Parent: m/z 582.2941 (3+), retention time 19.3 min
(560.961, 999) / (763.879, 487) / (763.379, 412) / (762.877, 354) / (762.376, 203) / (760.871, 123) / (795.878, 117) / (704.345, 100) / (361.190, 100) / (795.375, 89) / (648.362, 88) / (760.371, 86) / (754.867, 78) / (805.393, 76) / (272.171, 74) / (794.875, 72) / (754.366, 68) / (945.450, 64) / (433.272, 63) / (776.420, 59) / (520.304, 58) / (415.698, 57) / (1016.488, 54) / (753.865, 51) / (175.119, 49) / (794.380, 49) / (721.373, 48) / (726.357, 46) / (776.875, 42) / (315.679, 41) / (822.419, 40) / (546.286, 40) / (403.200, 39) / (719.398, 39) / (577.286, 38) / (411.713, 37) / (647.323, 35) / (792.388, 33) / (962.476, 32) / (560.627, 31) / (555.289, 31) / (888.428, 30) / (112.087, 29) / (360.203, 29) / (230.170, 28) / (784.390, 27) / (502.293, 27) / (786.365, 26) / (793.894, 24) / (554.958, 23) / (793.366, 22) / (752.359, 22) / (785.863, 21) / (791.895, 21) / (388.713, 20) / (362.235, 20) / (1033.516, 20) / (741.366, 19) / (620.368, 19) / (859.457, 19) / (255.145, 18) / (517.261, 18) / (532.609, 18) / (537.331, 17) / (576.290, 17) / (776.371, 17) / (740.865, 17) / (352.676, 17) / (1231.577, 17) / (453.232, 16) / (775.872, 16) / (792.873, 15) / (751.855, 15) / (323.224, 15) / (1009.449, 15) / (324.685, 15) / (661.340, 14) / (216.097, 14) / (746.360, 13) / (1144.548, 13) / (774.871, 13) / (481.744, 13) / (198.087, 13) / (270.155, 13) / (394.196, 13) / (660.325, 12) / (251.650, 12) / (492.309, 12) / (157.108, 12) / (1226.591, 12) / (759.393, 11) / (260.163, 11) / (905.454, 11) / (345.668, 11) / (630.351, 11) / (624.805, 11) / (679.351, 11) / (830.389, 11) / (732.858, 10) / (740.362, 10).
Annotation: no ion series assigned
First choice: no confident match
Observed mass: 1743.860 Da

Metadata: The sample was taken from Homo sapiens. Digestion protease: trypsin. Precursors were fragmented using HCD; instrument: Orbitrap Exploris 480.